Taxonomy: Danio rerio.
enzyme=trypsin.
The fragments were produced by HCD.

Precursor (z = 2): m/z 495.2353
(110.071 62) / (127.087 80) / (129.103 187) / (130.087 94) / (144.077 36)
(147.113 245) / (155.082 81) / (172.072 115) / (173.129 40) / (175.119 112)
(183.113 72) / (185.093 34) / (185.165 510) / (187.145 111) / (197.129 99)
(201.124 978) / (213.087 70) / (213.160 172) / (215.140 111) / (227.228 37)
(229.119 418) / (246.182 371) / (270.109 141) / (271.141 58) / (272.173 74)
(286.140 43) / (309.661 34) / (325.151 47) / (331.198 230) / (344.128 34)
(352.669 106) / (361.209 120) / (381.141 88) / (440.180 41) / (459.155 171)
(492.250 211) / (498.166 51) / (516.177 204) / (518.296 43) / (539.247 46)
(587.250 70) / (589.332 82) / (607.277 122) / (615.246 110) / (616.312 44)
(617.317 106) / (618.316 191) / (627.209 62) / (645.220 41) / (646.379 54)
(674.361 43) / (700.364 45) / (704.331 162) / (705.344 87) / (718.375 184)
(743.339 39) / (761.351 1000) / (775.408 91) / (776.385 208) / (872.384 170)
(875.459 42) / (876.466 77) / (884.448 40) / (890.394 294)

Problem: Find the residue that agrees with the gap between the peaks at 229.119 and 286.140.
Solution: A gap of 57.021 fits glycine (G), residue mass 57.021.

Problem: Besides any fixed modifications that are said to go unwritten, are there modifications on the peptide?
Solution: No, none to report.

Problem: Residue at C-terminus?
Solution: Lysine, written K.

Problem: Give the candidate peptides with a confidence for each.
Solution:
* VEGPDMDVK - near certain

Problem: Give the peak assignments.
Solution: 147.113: y1; 246.182: y2; 361.209: y3; 492.250: y4; 607.277: y5; 704.331: y6; 352.669: y6(2+); 761.351: y7; 890.394: y8; 229.119: b2; 286.140: b3; 129.103: y1-18; 130.087: y1-17; 743.339: y7-18; 872.384: y8-18; 201.124: a2; 127.087: internal GP-28; 155.082: internal GP; 185.093: internal PD-28; 213.087: internal PD; 270.109: internal GPD; 344.128: internal PDM; 459.155: internal PDMD
Apparently also in the isolation window: NGVEATLER [z=2] - 172.072: b2; 175.119: y1; 271.141: b3; 518.296: y4; 589.332: y5; 718.375: y6